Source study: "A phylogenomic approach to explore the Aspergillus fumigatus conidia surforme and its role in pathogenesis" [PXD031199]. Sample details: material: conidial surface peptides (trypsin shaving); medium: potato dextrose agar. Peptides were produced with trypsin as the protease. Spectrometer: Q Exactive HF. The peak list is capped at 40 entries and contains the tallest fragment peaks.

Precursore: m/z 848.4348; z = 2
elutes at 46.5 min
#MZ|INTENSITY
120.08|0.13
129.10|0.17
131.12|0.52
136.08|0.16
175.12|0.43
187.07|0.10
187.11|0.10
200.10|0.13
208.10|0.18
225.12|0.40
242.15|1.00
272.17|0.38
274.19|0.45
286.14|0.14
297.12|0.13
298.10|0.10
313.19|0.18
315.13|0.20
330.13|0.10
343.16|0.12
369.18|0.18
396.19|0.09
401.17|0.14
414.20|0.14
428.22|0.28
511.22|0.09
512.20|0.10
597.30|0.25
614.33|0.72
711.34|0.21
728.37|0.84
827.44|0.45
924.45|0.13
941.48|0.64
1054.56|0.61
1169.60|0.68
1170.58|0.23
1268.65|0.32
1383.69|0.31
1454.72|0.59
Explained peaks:
- 175.12: y(1)
- 274.19: y(2)
- 614.33: y(5)
- 728.37: y(6)
- 827.44: y(7)
- 941.48: y(8)
- 1054.56: y(9)
- 1169.60: y(10)
- 1268.65: y(11)
- 1383.69: y(12)
- 1454.72: y(13)
- 242.15: b(2)
- 313.19: b(3)
- 428.22: b(4)
- 597.30: y(5)-NH3
- 711.34: y(6)-NH3
- 924.45: y(8)-NH3
- 225.12: b(2)-NH3
- 187.07: int. AD
- 200.10: int. QA
- 286.14: int. ADV
- 315.13: int. QAD
- 330.13: int. DVD
- 343.16: int. DLN
- 401.17: int. ADVD
Candidate peptides:
#1 IQADVDLNVNPNEVR [high]
PTMs: none
Mass error: -2.2 ppm
Matched intensity: 78%
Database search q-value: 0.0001
Cleavage: one end was not made by the enzyme